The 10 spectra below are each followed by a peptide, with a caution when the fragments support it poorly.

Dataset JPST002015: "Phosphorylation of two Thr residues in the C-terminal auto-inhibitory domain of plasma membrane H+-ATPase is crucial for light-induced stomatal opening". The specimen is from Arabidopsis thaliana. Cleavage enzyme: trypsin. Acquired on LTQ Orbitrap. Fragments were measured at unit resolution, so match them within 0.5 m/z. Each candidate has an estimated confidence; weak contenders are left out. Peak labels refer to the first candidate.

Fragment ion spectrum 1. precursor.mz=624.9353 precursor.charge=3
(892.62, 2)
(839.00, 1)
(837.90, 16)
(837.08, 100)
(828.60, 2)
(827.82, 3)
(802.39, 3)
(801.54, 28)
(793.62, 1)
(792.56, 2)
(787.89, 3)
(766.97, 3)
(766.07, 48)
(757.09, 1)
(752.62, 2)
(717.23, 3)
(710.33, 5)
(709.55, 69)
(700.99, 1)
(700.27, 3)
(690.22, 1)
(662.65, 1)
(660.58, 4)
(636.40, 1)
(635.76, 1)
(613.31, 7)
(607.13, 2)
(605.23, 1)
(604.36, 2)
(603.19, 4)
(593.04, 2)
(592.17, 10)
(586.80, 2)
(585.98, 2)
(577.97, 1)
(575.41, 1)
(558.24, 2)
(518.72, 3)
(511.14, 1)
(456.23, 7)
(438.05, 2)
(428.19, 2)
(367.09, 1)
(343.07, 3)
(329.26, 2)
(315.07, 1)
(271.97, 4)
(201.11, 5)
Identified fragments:
518.72,y9²⁺
709.55,y12²⁺
766.07,y13²⁺
801.54,y14²⁺
837.08,y15²⁺
201.11,b2
271.97,b3
343.07,b4
456.23,b5
603.19,b6
586.80,y11-H3PO4²⁺
700.27,y12-H2O²⁺
787.89,y15-H3PO4²⁺
827.82,y15-H2O²⁺
604.36,b6 M+1
Peptide: AEAALFSFNSSDHS(+79.97)PGR
ID confidence: 0.80
Other contenders: AEAALFSFNSS(+79.97)DHSPGR (prob. 0.10); AEAALFSFNS(+79.97)SDHSPGR (prob. 0.05)
Observed mass: 1871.784 Da

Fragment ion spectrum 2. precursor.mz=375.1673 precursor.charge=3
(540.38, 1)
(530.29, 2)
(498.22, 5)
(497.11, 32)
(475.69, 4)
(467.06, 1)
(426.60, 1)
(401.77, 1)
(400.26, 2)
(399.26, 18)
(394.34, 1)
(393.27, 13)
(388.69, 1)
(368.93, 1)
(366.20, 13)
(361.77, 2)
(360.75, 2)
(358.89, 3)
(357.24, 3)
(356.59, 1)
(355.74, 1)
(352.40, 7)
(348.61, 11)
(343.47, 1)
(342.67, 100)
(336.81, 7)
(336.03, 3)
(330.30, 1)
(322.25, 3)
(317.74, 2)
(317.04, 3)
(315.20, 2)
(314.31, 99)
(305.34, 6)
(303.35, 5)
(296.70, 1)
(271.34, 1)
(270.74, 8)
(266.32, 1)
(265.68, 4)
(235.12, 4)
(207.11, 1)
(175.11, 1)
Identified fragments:
322.25,y2
393.27,y3
314.31,y5²⁺
497.11,b3
366.20,b5²⁺
348.61,y6-H3PO4²⁺
399.26,b3-H3PO4
342.67,precursor-H3PO4³⁺
394.34,y3 M+1
400.26,b3-H3PO4 M+1
498.22,b3 M+1
Peptide: (+42.01)-MRS(+79.97)PHAFR
ID confidence: 0.99
Monoisotopic mass: 1122.4794 Da
Matched intensity: 78%
Protein: CASP-like protein 4C1 (At3g55390, Q9M2U0)
Observed mass: 1122.480 Da

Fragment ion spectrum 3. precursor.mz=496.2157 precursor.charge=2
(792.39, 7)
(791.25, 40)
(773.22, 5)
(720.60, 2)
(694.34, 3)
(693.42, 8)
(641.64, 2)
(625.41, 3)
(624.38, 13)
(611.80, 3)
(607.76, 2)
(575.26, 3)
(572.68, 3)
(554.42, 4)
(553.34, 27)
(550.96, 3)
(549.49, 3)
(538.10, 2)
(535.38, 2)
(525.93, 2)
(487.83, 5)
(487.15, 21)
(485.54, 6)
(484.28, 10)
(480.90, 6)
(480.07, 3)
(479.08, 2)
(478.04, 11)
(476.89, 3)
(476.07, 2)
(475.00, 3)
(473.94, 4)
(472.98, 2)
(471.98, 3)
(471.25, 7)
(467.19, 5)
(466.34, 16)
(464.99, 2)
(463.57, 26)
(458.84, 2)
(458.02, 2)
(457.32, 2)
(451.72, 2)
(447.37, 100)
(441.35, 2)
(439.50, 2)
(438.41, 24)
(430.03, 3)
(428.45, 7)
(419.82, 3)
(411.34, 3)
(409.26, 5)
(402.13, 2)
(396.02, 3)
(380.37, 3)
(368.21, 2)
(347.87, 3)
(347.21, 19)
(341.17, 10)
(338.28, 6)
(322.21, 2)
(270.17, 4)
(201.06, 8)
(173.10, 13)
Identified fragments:
322.21,y2
409.26,y3
466.34,y4
553.34,y5
624.38,y6
791.25,y7
368.21,b3
693.42,y7-H3PO4
347.21,y7-H3PO4²⁺
270.17,b3-H3PO4
341.17,b4-H3PO4
173.10,a2
447.37,precursor-H3PO4²⁺
487.15,precursor-H2O²⁺
467.19,y4 M+1
554.42,y5 M+1
625.41,y6 M+1
694.34,y7-H3PO4 M+1
792.39,y7 M+1
Peptide: SLS(+79.97)ASGSFR
ID confidence: 0.99
Monoisotopic mass: 990.4172 Da
Matched intensity: 60%
Observed mass: 990.417 Da

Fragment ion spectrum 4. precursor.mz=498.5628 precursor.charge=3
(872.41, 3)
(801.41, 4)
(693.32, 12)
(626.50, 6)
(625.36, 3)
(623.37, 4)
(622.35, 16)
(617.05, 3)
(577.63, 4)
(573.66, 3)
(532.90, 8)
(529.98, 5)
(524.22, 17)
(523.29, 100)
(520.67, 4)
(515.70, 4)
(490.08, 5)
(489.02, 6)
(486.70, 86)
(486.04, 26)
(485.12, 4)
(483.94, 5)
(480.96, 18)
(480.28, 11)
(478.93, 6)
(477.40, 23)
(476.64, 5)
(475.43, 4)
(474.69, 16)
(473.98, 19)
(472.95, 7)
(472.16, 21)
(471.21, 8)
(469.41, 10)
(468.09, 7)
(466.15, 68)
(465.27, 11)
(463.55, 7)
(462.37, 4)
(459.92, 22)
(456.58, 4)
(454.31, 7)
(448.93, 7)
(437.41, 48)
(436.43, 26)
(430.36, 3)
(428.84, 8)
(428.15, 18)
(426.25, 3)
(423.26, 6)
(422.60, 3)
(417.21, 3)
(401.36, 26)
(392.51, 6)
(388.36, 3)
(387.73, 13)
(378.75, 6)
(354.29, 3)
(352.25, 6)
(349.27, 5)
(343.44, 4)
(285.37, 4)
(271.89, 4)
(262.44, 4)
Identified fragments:
349.27,y3
436.43,y4
523.29,y5
622.35,y6
693.32,y7
285.37,b2
801.41,b6
401.36,b6²⁺
872.41,b7
486.70,b8²⁺
354.29,b3-H3PO4
352.25,b6-H3PO4²⁺
387.73,b7-H3PO4²⁺
477.40,b8-H2O²⁺
480.96,b9-H3PO4²⁺
466.15,precursor-H3PO4³⁺
524.22,y5 M+1
623.37,y6 M+1
Peptide: RKS(+79.97)FSDAVSSSSR
ID confidence: 0.65
Other contenders: RKSFS(+79.97)DAVSSSSR (prob. 0.35)
Observed mass: 1492.667 Da

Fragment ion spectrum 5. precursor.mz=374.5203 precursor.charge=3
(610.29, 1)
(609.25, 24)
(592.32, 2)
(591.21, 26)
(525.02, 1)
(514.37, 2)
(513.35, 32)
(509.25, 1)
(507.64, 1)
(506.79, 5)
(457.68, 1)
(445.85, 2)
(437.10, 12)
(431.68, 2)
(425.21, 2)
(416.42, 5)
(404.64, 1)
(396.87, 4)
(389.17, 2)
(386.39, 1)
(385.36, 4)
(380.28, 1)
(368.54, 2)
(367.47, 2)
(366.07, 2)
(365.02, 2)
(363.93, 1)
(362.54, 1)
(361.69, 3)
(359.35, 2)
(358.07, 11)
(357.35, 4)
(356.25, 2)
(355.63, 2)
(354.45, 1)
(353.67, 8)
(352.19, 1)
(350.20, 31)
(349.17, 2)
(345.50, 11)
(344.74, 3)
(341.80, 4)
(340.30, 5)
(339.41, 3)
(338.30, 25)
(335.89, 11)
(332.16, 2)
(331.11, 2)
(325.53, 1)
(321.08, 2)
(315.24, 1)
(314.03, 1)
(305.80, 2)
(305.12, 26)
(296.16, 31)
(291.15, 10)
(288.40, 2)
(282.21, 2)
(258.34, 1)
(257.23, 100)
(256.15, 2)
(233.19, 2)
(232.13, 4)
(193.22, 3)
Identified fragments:
232.13,y2
416.42,y4
513.35,y5
257.23,y5²⁺
609.25,b5
353.67,b6²⁺
445.85,b8²⁺
591.21,b5-H2O
256.15,b5-H3PO4²⁺
296.16,b5-H2O²⁺
396.87,b8-H3PO4²⁺
305.12,b5²⁺ or b6-H3PO4²⁺
345.50,y3 or b6-NH3²⁺
437.10,b8-H2O²⁺ or b8-NH3²⁺
514.37,y5 M+1
592.32,b5-H2O M+1
610.29,b5 M+1
Peptide: TRS(+79.97)PSPALGR
ID confidence: 0.90
Other contenders: T(+79.97)RSPSPALGR (prob. 0.10)
Monoisotopic mass: 1120.5390 Da
Matched intensity: 63%
Observed mass: 1120.539 Da

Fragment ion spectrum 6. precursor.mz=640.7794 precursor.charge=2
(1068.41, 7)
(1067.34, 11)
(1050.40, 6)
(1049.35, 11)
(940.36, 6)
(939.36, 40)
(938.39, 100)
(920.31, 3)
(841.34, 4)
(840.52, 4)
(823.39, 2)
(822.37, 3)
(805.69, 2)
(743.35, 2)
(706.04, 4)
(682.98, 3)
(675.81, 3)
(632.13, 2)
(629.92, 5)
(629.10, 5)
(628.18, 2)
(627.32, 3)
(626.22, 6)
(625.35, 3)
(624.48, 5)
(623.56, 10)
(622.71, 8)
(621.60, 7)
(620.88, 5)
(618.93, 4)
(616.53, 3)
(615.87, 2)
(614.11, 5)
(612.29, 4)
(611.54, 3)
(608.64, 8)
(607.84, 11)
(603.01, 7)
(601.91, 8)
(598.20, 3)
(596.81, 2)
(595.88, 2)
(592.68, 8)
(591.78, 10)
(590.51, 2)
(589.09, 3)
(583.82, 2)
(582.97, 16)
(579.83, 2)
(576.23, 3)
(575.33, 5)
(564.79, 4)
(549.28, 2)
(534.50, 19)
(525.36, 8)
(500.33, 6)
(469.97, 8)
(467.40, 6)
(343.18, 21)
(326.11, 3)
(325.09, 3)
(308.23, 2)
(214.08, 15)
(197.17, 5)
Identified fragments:
500.33,y4
938.39,y8
469.97,y8²⁺
1067.34,y9
534.50,y9²⁺
214.08,b2
343.18,b3
743.35,y7-H3PO4
840.52,y8-H3PO4
920.31,y8-H2O
1049.35,y9-H2O
197.17,b2-NH3
326.11,b3-NH3
591.78,precursor-H3PO4²⁺
939.36,y8 M+1
Peptide: NVEPSSS(+79.97)PEVR
ID confidence: 0.90
Monoisotopic mass: 1279.5446 Da
Matched intensity: 53%
Observed mass: 1279.544 Da

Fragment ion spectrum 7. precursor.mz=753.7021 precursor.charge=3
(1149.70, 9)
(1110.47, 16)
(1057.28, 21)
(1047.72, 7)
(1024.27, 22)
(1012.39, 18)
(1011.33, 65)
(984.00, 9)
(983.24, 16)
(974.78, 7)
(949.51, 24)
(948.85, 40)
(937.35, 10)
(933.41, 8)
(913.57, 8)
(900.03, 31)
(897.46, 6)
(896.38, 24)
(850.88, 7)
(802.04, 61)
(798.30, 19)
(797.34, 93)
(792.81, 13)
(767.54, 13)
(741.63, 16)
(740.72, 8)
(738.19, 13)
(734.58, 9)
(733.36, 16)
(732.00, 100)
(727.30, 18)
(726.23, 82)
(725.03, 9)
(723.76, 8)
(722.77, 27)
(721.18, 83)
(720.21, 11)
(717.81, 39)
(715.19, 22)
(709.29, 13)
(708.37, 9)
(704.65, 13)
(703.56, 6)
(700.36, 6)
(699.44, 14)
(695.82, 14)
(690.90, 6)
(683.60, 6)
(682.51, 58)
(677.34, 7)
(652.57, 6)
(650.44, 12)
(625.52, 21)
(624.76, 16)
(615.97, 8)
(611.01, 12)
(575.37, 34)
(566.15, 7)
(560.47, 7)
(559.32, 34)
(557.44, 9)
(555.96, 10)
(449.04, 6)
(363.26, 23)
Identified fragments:
363.26,y3
559.32,y5
726.23,y6
797.34,y7
896.38,y8
1011.33,y9
1110.47,y10
555.96,y10²⁺
933.41,b9
1149.70,b11
575.37,b11²⁺
624.76,b12²⁺
682.51,b13²⁺
732.00,b14²⁺
767.54,b15²⁺
948.85,b18²⁺
1057.28,b20²⁺
709.29,y6-NH3
699.44,y7-H3PO4
615.97,b12-H2O²⁺
802.04,b16-H3PO4²⁺
721.18,precursor-H3PO4³⁺
560.47,y5 M+1
727.30,y6 M+1
798.30,y7 M+1
897.46,y8 M+1
1012.39,y9 M+1
Peptide: LVPHTVASQSEVDVAS(+79.97)PVSEK
ID confidence: 0.99
Monoisotopic mass: 2258.0832 Da
Matched intensity: 65%
Observed mass: 2258.084 Da

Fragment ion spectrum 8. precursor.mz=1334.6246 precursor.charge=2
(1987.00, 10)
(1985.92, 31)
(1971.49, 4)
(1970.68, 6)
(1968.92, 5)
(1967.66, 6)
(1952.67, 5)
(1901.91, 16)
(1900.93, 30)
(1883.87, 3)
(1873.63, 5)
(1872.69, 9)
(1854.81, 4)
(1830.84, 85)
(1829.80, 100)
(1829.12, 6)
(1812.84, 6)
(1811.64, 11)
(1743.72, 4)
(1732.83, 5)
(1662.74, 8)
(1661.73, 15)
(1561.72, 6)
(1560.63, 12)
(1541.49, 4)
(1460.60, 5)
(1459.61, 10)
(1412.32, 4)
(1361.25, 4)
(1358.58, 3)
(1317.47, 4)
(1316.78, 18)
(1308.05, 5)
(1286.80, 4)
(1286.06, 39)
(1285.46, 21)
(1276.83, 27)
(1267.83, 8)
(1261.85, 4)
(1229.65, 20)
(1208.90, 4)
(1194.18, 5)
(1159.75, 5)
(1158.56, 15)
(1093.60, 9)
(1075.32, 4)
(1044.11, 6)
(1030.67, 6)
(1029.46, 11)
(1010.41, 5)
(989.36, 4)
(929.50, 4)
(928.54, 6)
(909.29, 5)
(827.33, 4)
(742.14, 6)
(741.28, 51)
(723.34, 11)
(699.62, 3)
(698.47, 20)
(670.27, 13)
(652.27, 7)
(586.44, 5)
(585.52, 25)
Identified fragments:
585.52,y5
698.47,y6
827.33,y7
928.54,y8
1029.46,y9
1158.56,y10
1229.65,y11
1358.58,y12
1459.61,y13
1560.63,y14
1661.73,y15
1732.83,y16
1829.80,y17
1900.93,y18
1044.11,y20²⁺
1093.60,y21²⁺
1970.68,b19
1883.87,y18-NH3
670.27,b7-H3PO4
741.28,b8-H3PO4
909.29,b10-H3PO4
989.36,b10-H2O
1010.41,b11-H3PO4
1541.49,b16-H3PO4
1743.72,b18-H3PO4
1872.69,b19-H3PO4
1952.67,b19-H2O
1985.92,b20-H3PO4
1286.06,precursor-H3PO4²⁺
586.44,y5 M+1
699.62,y6 M+1
742.14,b8-H3PO4 M+1
929.50,y8 M+1
1159.75,y10 M+1
1460.60,y13 M+1
1561.72,y14 M+1
1662.74,y15 M+1
1830.84,y17 M+1
1873.63,b19-H3PO4 M+1
1901.91,y18 M+1
1971.49,b19 M+1
1987.00,b20-H3PO4 M+1
Peptide: AT(+79.97)TEVGEAPATTTEAETTELPEIVK
ID confidence: 0.60
Other contenders: ATT(+79.97)EVGEAPATTTEAETTELPEIVK (prob. 0.35)
Observed mass: 2667.235 Da

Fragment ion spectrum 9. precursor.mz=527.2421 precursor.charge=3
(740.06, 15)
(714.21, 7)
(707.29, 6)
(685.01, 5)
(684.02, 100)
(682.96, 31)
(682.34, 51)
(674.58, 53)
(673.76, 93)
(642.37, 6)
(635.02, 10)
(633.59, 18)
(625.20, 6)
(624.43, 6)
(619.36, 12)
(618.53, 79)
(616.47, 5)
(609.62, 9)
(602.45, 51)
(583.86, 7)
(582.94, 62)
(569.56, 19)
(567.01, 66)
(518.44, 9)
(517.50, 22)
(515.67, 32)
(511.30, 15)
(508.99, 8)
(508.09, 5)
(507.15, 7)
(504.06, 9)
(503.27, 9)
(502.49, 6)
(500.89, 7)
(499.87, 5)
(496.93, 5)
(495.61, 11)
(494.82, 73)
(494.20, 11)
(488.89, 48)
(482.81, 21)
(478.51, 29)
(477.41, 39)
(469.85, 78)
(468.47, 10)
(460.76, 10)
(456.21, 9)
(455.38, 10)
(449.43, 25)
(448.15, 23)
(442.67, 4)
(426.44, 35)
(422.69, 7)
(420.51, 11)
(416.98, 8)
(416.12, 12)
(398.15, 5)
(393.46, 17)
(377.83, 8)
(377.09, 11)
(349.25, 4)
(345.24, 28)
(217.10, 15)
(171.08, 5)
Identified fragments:
714.21,y6
426.44,y7²⁺
469.85,y8²⁺
582.94,y10²⁺
682.34,y12²⁺
455.38,y12³⁺
740.06,y13²⁺
217.10,b2
416.12,b4
642.37,b6
616.47,y6-H3PO4
477.41,y9-H3PO4²⁺
633.59,y12-H3PO4²⁺
398.15,b4-H2O
511.30,b5-H2O
624.43,b6-H2O
468.47,b9-H3PO4²⁺
345.24,y3 or b3
517.50,b9²⁺ or y9-H2O²⁺
569.56,b11-H3PO4²⁺ or y11-H3PO4²⁺
618.53,y11²⁺ or b11²⁺
494.82,precursor-H3PO4³⁺
Peptide: TDQAILSHS(+79.97)SDLGR
ID confidence: 0.65
Other contenders: TDQAILSHSS(+79.97)DLGR (prob. 0.25); TDQAILS(+79.97)HSSDLGR (prob. 0.05)
Observed mass: 1578.704 Da

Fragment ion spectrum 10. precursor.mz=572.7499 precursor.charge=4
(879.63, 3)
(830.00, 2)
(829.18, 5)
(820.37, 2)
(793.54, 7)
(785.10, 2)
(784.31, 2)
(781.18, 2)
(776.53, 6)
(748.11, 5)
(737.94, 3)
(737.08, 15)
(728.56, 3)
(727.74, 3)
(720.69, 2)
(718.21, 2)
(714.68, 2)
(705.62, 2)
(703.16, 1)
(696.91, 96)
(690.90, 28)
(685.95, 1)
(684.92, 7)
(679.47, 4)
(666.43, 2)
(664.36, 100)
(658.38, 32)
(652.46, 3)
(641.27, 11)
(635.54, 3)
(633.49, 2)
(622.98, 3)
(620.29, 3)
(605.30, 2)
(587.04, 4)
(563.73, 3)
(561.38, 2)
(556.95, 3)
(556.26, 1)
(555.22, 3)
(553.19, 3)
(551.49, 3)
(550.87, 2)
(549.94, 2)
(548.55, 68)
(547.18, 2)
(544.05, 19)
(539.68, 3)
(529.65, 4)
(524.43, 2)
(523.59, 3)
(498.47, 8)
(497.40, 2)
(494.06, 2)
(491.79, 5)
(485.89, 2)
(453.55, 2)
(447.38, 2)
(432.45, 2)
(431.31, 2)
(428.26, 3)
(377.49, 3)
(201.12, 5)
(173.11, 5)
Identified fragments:
431.31,y3
622.98,y10²⁺
679.47,y11²⁺
793.54,y13²⁺
879.63,y15²⁺
641.27,y16³⁺
696.91,y17³⁺
201.12,b2
664.36,y17-H3PO4³⁺
690.90,y17-H2O³⁺
605.30,b6-H3PO4
173.11,a2
737.08,y12²⁺ or b13-H3PO4²⁺
548.55,precursor-H3PO4⁴⁺
Peptide: SLS(+79.97)YTAIDLDHHHGDDHFK
ID confidence: 0.75
Other contenders: S(+79.97)LSYTAIDLDHHHGDDHFK (prob. 0.10); SLSY(+79.97)TAIDLDHHHGDDHFK (prob. 0.10); SLSYT(+79.97)AIDLDHHHGDDHFK (prob. 0.05)
Observed mass: 2286.970 Da